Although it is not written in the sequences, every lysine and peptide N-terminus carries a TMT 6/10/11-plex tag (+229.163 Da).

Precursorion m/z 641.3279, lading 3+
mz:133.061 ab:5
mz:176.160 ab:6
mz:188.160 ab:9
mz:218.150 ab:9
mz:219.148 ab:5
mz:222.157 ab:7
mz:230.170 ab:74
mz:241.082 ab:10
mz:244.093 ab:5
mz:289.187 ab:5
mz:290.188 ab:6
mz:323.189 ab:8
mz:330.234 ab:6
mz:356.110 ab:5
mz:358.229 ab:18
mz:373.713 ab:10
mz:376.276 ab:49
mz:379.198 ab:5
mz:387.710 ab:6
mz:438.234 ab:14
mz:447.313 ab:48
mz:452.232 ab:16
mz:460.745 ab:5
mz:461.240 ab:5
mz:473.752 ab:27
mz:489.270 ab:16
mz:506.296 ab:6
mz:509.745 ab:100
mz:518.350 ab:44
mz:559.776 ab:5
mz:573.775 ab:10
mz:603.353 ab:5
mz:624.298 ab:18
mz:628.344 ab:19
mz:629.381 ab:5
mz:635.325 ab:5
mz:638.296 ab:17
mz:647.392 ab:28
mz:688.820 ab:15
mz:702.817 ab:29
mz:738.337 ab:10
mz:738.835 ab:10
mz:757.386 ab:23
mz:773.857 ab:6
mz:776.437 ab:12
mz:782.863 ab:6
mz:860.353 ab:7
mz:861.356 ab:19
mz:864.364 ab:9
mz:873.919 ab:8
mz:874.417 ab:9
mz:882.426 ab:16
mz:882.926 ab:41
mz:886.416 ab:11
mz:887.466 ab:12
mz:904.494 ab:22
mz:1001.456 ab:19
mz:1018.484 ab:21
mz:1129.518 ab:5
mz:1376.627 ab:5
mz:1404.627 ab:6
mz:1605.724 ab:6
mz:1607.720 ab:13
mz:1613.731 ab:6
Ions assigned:
| m/z | ion |
|---|---|
| 376.28 | y1 +K |
| 447.31 | y2 +A |
| 518.35 | y3 +A |
| 647.39 | y4 +E |
| 776.44 | y5 +E |
| 904.49 | y6 +Q |
| 358.23 | b1 +Q |
| 489.27 | b2 +M |
| 323.19 | b3++ +R |
| 387.71 | b4++ +E |
| 452.23 | b5++ +E |
| 1018.48 | b6 +D |
| 509.75 | b6++ |
| 573.78 | b7++ +Q |
| 638.30 | b8++ +E |
| 1404.63 | b9 +E |
| 702.82 | b9++ |
| 738.34 | b10++ +A |
| 773.86 | b11++ +A |
| 629.38 | y4-H2O |
| 887.47 | y6-NH3 |
| 628.34 | b3-NH3 |
| 757.39 | b4-NH3 |
| 379.20 | b4-NH3++ |
| 1001.46 | b6-NH3 |
| 1129.52 | b7-NH3 |
| 330.23 | a1 |
| 1376.63 | a9 |
| 635.33 | parent-H2O+++ |
| 244.09 | internal DQ |
| 230.17 | intact tag |
| 738.84 | b10++ isotope |
Possible peptides:
#1 QMREEDQEEAAK, probability 99%
Modified residues: only the fixed ones; Bonds covered: 11 of 11; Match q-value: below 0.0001; Species: Homo sapiens; Observed mass: 1920.962 Da; Order not fixed by the main ion series: none

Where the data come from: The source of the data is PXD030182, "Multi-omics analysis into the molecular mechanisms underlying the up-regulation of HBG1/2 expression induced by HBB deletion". The specimen is from Homo sapiens. The sample: strain: HUDEP2; material: cells; mixed conditions: wild type and HBB knockout. Peptides were produced with trypsin as the protease. Fragmentation was carried out by HCD, with LTQ Orbitrap as the instrument.